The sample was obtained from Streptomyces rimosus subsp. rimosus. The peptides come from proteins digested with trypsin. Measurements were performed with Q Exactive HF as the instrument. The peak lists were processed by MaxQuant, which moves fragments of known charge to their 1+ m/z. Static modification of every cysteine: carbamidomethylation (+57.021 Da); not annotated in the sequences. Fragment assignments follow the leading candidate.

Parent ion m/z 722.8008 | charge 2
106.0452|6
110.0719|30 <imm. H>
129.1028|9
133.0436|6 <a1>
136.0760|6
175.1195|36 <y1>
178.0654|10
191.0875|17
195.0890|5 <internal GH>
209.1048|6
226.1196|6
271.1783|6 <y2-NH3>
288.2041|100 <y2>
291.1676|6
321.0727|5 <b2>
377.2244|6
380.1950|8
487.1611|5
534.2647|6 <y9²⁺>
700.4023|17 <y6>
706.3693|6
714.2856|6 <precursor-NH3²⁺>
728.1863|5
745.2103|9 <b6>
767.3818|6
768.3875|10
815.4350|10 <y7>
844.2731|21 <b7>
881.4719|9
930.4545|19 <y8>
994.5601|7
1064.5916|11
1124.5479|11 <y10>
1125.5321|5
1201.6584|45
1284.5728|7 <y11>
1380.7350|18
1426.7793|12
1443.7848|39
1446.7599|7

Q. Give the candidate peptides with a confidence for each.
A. CCGHDDVPTDLR
Probability correct: 0.99

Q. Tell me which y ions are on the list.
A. y1, y2, y6, y7, y8, y9, y10 and y11.

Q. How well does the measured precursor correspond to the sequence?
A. The mass error is 0.0 ppm, as the calculated m/z is 722.8008.